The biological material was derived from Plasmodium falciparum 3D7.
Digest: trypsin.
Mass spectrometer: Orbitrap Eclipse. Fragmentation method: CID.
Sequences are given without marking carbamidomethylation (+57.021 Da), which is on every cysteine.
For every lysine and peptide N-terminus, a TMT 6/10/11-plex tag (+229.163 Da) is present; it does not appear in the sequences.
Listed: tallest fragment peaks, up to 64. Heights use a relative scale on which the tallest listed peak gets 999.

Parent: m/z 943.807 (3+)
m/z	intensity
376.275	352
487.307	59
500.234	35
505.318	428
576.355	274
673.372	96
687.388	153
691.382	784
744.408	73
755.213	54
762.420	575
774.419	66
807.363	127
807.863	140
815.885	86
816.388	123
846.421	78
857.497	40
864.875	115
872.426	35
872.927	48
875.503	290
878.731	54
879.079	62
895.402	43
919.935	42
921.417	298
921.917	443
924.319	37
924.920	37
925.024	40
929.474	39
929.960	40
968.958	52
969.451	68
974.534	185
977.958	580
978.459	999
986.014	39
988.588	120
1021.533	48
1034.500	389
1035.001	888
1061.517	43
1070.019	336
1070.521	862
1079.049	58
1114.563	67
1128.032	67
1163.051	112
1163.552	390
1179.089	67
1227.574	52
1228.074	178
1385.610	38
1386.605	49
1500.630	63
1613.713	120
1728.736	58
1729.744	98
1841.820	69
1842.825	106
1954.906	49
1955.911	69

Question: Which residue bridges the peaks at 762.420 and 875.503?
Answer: The residue mass of leucine or isoleucine (L/I) is 113.084, which matches the gap of 113.083.

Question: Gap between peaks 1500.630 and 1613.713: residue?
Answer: For a gap of 113.083, the match is leucine or isoleucine (L/I), with residue mass 113.084.

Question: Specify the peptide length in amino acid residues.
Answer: 21 amino acid residues.

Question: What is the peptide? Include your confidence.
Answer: TQDISSIS[+79.9663]DEDIDIILADAEK (confidence 0.90) or TQDISS[+79.9663]ISDEDIDIILADAEK (confidence 0.10)

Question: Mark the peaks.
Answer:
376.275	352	y1
487.307	59	y2-H2O
500.234	35	?
505.318	428	y2
576.355	274	y3
673.372	96	y4-H2O
687.388	153	b4
691.382	784	y4
744.408	73	y5-H2O
755.213	54	?
762.420	575	y5
774.419	66	b5
807.363	127	?
807.863	140	?
815.885	86	?
816.388	123	?
846.421	78	?
857.497	40	y6-H2O
864.875	115	?
872.426	35	?
872.927	48	?
875.503	290	y6
878.731	54	?
879.079	62	?
895.402	43	?
919.935	42	y14-NH3++
921.417	298	?
921.917	443	?
924.319	37	?
924.920	37	?
925.024	40	?
929.474	39	?
929.960	40	?
968.958	52	?
969.451	68	?
974.534	185	b7
977.958	580	?
978.459	999	?
986.014	39	?
988.588	120	y7
1021.533	48	?
1034.500	389	?
1035.001	888	?
1061.517	43	?
1070.019	336	?
1070.521	862	?
1079.049	58	?
1114.563	67	?
1128.032	67	?
1163.051	112	?
1163.552	390	?
1179.089	67	?
1227.574	52	?
1228.074	178	?
1385.610	38	b10
1386.605	49	b10 isotope
1500.630	63	b11
1613.713	120	b12
1728.736	58	b13
1729.744	98	b13 isotope
1841.820	69	b14
1842.825	106	b14 isotope
1954.906	49	b15
1955.911	69	b15 isotope

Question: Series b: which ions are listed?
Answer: b4, b5, b7, b10, b11, b12, b13, b14 and b15.